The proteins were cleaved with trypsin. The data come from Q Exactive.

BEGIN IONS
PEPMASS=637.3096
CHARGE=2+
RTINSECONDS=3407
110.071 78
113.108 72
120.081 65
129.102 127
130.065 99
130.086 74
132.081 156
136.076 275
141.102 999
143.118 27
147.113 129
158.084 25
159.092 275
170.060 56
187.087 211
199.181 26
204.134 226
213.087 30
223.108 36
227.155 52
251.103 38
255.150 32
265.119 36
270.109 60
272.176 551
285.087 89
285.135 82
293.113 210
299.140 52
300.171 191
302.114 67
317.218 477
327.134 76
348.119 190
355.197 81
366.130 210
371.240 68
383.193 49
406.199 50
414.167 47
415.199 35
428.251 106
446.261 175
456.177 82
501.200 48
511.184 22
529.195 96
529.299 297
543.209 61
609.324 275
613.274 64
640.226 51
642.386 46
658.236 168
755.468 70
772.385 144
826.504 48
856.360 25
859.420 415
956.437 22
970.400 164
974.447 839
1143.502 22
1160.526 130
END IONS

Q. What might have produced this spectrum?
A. LWDSYYELGK (0.99)

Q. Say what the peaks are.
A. 147.113 = y1 | 204.134 = y2 | 317.218 = y3 | 446.261 = y4 | 609.324 = y5 | 772.385 = y6 | 859.420 = y7 | 974.447 = y8 | 1160.526 = y9 | 300.171 = b2 | 415.199 = b3 | 129.102 = y1-H2O | 130.086 = y1-NH3 | 428.251 = y4-H2O | 956.437 = y8-H2O | 1143.502 = y9-NH3 | 272.176 = a2 | 223.108 = internal-SY-CO | 251.103 = internal-SY | 265.119 = internal-YE-CO | 293.113 = internal-YE | 299.140 = internal-YY-CO | 302.114 = internal-WD | 327.134 = internal-YY | 348.119 = internal-DSY-H2O | 366.130 = internal-DSY | 406.199 = internal-YEL | 414.167 = internal-SYY | 456.177 = internal-YYE | 529.195 = internal-DSYY | 543.209 = internal-SYYE | 136.076 = imm. Y | 159.092 = imm. W

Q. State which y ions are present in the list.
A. y1, y2, y3, y4, y5, y6, y7, y8 and y9.